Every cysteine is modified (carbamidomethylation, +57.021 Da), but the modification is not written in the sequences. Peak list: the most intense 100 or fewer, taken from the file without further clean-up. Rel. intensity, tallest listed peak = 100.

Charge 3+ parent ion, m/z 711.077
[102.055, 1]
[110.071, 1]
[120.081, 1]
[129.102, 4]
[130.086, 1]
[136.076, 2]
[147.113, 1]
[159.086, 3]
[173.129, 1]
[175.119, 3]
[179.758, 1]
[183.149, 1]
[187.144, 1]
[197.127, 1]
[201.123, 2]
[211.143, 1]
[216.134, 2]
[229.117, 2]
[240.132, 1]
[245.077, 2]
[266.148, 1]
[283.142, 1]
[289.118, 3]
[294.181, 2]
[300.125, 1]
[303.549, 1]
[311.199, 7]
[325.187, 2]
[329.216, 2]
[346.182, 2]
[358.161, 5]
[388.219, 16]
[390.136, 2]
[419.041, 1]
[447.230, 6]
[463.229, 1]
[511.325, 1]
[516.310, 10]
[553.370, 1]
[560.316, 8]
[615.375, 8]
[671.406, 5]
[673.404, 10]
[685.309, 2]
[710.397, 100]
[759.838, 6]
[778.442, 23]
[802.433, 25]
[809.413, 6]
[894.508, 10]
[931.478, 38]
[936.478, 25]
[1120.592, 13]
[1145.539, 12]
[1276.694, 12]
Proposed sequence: SKLAASILAGVDNIYVKPGSK
Conf.: confident, 99%
Could also be: none close
Modifications: none | Formula: C96H163N25O29 | Matched intensity: 25% | Cleavages seen: 10 of 20 | From protein: rRNA 2'-O-methyltransferase fibrillarin (CHLRE_02g077300v5, A8IA86) | Species: Chlamydomonas reinhardtii | Precursor neutral mass: 2130.209 Da
Ion assignments: 129.102 -> y1-18, 130.086 -> y1-17, 136.076 -> immonium Y, 147.113 -> y1, 216.134 -> b2, 329.216 -> b3, 388.219 -> y4, 516.310 -> y5, 615.375 -> y6, 671.406 -> b7, 778.442 -> y7, 1120.592 -> y10, 1276.694 -> y12

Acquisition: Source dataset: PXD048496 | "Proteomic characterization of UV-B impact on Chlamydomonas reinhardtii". Source species: Chlamydomonas reinhardtii. Sample details: material: cells, membrane-enriched pellet; treatment: UV-B; time: 16 h; medium: High Salt Medium. The proteins had been digested by trypsin. The spectra were recorded on Q Exactive HF.